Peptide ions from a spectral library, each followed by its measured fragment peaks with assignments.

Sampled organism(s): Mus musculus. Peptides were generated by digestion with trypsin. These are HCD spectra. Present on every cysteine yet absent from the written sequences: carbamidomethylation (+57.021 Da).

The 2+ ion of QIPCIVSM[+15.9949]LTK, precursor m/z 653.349
```
  101.071 [8] [a1]
  110.072 [12]
  115.087 [7]
  120.081 [28]
  123.117 [6]
  129.066 [17]
  129.102 [16] [y1-H2O]
  130.065 [7]
  130.087 [8] [y1-NH3]
  136.076 [27]
  143.081 [7]
  143.118 [6]
  147.113 [15] [y1]
  159.091 [8]
  169.133 [12]
  171.112 [7]
  175.119 [17]
  183.149 [12]
  187.144 [5]
  196.144 [27]
  197.128 [37]
  201.123 [7]
  202.107 [11]
  211.144 [6]
  214.155 [100] [a2]
  217.082 [6]
  224.139 [14] [b2-H2O]
  225.122 [5] [b2-NH3]
  230.096 [8]
  242.149 [15] [b2]
  248.160 [6] [y2]
  258.088 [25]
  272.172 [11]
  284.683 [6]
  302.810 [6]
  341.146 [9]
  359.154 [7]
  371.174 [12] [internal-IPC]
  409.229 [7]
  470.243 [8] [internal-PCIV]
  500.779 [20] [y9-CH4SO++]
  532.777 [58] [y9++]
  595.310 [13] [y5]
  606.340 [8]
  613.309 [7]
  615.366 [16]
  630.377 [6] [y6-CH4SO]
  644.341 [9] [precursor-H2O++]
  677.400 [6]
  694.379 [14] [y6]
  705.415 [11]
  706.340 [11]
  743.458 [6]
  778.420 [5]
  807.465 [16] [y7]
  835.447 [44]
  836.438 [5]
  852.458 [6]
  903.488 [6]
  948.535 [9]
  967.493 [12] [y8]
  968.478 [6]
  1000.547 [31] [y9-CH4SO]
  1064.546 [39] [y9]
```
ID confidence: secure